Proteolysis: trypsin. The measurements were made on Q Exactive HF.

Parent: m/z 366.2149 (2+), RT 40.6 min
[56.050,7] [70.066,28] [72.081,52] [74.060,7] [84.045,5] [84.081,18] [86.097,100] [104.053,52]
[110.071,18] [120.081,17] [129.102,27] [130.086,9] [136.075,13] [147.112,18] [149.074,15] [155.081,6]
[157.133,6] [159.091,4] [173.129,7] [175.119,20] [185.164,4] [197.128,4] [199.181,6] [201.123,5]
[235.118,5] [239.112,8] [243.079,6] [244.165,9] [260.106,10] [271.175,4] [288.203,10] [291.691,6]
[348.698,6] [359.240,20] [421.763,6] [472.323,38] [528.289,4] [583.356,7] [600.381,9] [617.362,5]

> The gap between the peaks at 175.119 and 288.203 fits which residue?
Measured gap 113.084 versus residue mass 113.084: a match to leucine or isoleucine (L/I).

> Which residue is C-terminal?
Arginine, R.

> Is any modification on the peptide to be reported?
No, none.

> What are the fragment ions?
y1 +R 175.119 | y2 +I 288.203 | y3 +A 359.240 | y4 +I 472.323 | y6 +AG 600.381 | b3 +MAG 260.106 | y2-NH3 271.175 | y6-NH3 583.356 | Imm-L/I 86.097 | Imm-M 104.053

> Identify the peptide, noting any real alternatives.
MAGIAIR
Assignment confidence: 0.99